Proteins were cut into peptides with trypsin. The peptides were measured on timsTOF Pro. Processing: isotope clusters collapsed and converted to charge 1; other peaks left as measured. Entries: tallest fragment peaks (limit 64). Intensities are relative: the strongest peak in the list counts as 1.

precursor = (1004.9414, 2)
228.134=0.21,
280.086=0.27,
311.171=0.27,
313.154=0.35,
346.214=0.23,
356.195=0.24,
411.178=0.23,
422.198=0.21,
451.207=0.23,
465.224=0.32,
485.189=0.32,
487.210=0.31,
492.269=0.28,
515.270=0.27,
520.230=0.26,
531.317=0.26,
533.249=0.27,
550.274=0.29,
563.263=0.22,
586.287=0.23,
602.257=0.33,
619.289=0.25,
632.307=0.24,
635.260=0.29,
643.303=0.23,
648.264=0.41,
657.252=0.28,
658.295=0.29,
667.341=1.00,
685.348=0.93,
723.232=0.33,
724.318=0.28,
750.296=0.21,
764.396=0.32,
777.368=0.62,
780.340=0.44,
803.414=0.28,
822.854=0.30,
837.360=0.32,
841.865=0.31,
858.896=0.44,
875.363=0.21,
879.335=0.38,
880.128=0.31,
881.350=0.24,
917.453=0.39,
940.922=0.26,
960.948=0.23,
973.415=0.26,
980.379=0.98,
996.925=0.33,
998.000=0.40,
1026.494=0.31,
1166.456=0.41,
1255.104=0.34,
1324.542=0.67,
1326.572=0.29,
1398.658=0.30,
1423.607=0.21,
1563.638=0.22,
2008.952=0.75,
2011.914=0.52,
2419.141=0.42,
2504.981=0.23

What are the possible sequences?
EISQQVASWTEDDEDTR
Match confidence: 0.99
Runners-up: -

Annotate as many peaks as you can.
356.195 -> int(QQV) | 520.230 -> y(4) | 586.287 -> b(5) | 635.260 -> y(5) | 667.341 -> b(6)-H2O | 685.348 -> b(6) | 750.296 -> y(6) | 875.363 -> y(15)-NH3++ | 879.335 -> y(7) | 980.379 -> y(8) | 1166.456 -> y(9) | 1324.542 -> y(11) | 1423.607 -> y(12)

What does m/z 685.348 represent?
That's b(6) at m/z 685.348, in other words the first 6 residues (EISQQV), charge 1+.

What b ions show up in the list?
b5 and b6.

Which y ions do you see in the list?
y4, y5, y6, y7, y8, y9, y11 and y12.